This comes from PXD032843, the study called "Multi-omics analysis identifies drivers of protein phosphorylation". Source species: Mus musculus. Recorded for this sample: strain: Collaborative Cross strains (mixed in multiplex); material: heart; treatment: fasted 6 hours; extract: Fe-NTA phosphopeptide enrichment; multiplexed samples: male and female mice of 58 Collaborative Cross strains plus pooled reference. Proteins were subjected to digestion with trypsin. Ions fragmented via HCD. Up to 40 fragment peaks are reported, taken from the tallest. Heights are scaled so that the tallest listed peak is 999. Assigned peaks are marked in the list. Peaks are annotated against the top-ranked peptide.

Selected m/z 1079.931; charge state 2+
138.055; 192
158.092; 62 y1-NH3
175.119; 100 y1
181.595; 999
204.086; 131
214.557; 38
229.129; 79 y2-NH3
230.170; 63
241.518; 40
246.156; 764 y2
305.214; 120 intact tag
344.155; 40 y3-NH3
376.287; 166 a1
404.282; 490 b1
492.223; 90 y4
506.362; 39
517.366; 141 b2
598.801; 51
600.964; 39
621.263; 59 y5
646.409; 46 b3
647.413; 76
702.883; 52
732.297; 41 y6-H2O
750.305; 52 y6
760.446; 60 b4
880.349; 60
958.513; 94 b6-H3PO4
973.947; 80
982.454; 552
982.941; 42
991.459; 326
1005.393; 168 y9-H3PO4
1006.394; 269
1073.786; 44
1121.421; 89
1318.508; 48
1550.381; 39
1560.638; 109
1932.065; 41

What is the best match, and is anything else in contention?
[TMTpro]-VIENT[Phospho]DGS[Phospho]EEEMDAR
Posterior probability: 99%